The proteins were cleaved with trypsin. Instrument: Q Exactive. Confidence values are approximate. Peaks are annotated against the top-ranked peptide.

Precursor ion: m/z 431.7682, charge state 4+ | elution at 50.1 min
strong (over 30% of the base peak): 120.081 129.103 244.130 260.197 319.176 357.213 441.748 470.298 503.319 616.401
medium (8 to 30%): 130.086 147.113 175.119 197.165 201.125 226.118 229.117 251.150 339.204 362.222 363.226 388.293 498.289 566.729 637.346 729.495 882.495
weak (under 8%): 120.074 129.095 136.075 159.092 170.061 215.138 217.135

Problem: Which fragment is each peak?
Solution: 147.113 y_1, 260.197 y_2, 388.293 y_3, 503.319 y_4, 616.401 y_5, 729.495 y_6, 882.495 b_7, 441.748 b_7(2+), 498.289 b_8(2+), 129.103 y_1-H2O, 130.086 y_1-NH3, 362.222 b_3-NH3, 637.346 b_5-NH3, 319.176 b_5-NH3(2+), 201.125 internal VE-CO, 229.117 internal VE, 244.130 internal DK, 251.150 internal LH, 357.213 internal LDK, 470.298 internal LLDK, 120.081 immonium F

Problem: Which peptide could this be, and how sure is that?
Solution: KLHFQVELLLDKLK (99%)

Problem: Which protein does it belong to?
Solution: Integrin alpha-V (Itgav, P43406), residues 520 to 533.

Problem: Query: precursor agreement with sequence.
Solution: Taking 431.7672 as the calculated m/z, the error equals +2.4 ppm.